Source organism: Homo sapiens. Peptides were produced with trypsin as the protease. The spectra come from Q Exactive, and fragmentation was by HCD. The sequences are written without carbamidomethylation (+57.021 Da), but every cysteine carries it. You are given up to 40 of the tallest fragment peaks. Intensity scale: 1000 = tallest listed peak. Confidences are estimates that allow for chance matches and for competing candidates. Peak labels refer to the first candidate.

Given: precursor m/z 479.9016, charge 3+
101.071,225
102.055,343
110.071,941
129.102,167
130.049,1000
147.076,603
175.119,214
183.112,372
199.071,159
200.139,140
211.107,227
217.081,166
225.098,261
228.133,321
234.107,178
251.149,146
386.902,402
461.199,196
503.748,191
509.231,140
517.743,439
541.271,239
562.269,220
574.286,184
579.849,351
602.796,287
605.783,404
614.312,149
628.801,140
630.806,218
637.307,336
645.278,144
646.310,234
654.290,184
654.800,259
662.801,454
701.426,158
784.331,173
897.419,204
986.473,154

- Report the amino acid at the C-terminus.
  Q, glutamine.

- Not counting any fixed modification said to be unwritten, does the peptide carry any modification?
  Yes, namely oxidation on M5.

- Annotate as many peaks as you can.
  imm. Q 101.071
imm. H 110.071
y1-NH3 130.049
y1 147.076
a2 200.139
b2-NH3 211.107
y2-NH3 217.081
internal SH 225.098
b2 228.133
y2 234.107
internal LH 251.149
b9-NH3++ 509.231
b9++ 517.743
y5 541.271
y10++ 562.269
b10++ 574.286
b11++ 602.796
y11++ 605.783
y12-CH4SO++ 630.806
b12-H2O++ 637.307
b12++ 646.310
y12-NH3++ 654.290
y12++ 662.801
b7 784.331
b8 897.419
y9 986.473

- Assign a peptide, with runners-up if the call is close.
  1) LNSHM(+15.99)NALHLGSQ (confidence 95%)

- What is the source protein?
  Glucose-6-phosphate 1-dehydrogenase (G6PD, P11413), residues 121 to 133.

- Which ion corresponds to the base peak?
  It is y1-NH3 at m/z 130.049: the last residue (Q), charge 1+ after loss of ammonia.